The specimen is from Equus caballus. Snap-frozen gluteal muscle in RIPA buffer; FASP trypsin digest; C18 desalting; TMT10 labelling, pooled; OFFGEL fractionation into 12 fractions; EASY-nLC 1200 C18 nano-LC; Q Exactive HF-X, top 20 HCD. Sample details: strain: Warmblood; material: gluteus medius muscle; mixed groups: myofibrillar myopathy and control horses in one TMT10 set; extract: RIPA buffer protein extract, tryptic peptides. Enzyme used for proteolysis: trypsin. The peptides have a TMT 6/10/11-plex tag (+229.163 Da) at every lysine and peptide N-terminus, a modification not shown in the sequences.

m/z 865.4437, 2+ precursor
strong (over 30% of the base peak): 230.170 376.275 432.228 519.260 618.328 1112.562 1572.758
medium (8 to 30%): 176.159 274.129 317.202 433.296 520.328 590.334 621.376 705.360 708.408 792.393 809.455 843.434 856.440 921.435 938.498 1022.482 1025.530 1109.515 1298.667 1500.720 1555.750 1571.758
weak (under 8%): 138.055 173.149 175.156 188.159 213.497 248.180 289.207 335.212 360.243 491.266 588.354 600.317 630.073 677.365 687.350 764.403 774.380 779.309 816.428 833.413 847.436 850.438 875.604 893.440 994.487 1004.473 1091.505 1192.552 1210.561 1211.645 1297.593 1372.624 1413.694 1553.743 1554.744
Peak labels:
intact tag 230.17
b2 432.23
b3 519.26
y9 1112.56
y1 376.28
b4 618.33
precursor-H2O++ 856.44
y3 520.33
y6 809.46
y2 433.30
b7 921.44
y5 708.41
a4 590.33
y11 1298.67
b5 705.36
y4 621.38
y8 1025.53
b1 317.20
b8 1022.48
b6 792.39
y7 938.50
b9 1109.52
a1 289.21
a3 491.27
y12 1413.69
b10 1210.56
b11 1297.59
b10-H2O 1192.55
a7 893.44
b9-H2O 1091.51
b4-H2O 600.32
b6-H2O 774.38
a6 764.40
a5 677.37
a8 994.49
b5-H2O 687.35
b8-H2O 1004.47
Putative peptide: SDSVSSETSTSGK (99%)
PTMs: only the fixed ones
Chemical formula: C64[13C]8H122N16[15N]2O30
Calculated mass: 1728.8783 Da
Matched intensity: 74%
Cleavages seen: 12 of 12
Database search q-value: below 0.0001
Source protein: Very long-chain specific acyl-CoA dehydrogenase, mitochondrial (ACADVL, A0A3Q2H2J1)
Location: 52-64
Taxon: Equus caballus
Neutral mass: 1728.873 Da
Residues the ladder does not order: none